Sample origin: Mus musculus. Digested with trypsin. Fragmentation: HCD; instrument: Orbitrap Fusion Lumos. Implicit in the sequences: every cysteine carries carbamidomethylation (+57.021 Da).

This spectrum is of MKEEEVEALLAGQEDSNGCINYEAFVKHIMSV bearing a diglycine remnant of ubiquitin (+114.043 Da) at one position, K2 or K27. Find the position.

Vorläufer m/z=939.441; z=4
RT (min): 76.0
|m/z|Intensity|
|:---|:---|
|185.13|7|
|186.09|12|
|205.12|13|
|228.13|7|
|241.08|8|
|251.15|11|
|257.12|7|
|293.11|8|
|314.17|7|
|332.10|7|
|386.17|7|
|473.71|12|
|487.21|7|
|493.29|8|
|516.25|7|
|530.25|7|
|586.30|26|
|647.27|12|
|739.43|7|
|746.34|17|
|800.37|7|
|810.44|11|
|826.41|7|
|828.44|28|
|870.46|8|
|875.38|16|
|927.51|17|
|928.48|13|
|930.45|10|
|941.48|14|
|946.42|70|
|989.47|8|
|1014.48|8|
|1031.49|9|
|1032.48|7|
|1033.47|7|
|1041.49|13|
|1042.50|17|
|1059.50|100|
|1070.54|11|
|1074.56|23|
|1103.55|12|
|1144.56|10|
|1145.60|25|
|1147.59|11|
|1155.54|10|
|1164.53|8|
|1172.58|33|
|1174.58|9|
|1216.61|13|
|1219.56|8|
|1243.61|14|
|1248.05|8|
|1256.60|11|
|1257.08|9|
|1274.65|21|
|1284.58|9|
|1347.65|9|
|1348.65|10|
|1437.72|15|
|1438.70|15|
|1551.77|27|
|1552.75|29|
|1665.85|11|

When tested against b8 at 946.42, b9 at 1059.50 and b10 at 1172.58, the placement at K27 holds and the placement at K2 does not. Position of the modification: K27. Written out: MKEEEVEALLAGQEDSNGCINYEAFVK[GG]HIMSV.

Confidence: very high
Interpreted peaks:
185.13,int. AL
186.09,int. GQ
205.12,y2
228.13,int. IN
251.15,int. HI
257.12,int. AGQ
293.11,int. YE
314.17,int. EAL
332.10,int. NGC
386.17,int. AGQE
473.71,b8^2
493.29,int. K[GG]HI
530.25,b9^2
586.30,y5
647.27,b5
746.34,b6
810.44,y6-18
828.44,y6
875.38,b7
927.51,y7
946.42,b8
989.47,y16-18^2
1033.47,y17-17^2
1041.49,b9-18
1042.50,b9-18 iso1
1059.50,b9
1074.56,y8
1145.60,y9
1155.54,b10-17
1172.58,b10
1219.56,y20-17^2
1243.61,b11
1248.05,y21-17^2
1274.65,y10
1437.72,y11
1551.77,y12